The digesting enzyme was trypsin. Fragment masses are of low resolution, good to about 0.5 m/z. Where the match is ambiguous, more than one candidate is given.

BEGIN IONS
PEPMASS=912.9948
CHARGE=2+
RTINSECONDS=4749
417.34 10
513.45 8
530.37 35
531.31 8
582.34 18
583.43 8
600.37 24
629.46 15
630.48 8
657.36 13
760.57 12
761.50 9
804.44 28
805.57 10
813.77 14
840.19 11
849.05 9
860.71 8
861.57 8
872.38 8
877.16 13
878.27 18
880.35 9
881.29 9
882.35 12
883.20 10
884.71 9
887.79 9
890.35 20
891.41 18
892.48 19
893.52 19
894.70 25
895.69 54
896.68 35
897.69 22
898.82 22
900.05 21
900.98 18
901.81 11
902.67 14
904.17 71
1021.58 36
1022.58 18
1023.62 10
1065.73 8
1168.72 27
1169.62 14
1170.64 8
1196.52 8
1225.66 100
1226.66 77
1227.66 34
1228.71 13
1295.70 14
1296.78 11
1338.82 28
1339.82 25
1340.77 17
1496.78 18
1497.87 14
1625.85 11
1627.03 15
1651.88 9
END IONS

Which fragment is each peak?
y(3)+ (417.34), y(4)+ (530.37), y(4)+ M+1 (531.31), b(6)-H2O+ (582.34), b(6)+ (600.37), y(5)+ (629.46), y(5)+ M+1 (630.48), b(7)+ (657.36), y(6)+ (760.57), b(8)+ (804.44), b(8)+ M+1 (805.57), precursor-H2O++ (904.17), y(8)+ (1021.58), y(8)+ M+1 (1022.58), y(9)+ (1168.72), y(9)+ M+1 (1169.62), b(11)+ (1196.52), y(10)+ (1225.66), y(10)+ M+1 (1226.66), b(12)+ (1295.70), b(12)+ M+1 (1296.78), y(11)+ (1338.82), y(11)+ M+1 (1339.82), y(13)+ (1496.78), y(13)+ M+1 (1497.87), y(14)+ (1625.85)

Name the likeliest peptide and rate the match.
1. AKEGTLGFNFMVLLER: 99%

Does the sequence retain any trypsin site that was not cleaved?
Total missed: 1 (after K2).

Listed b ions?
b6, b7, b8, b11 and b12.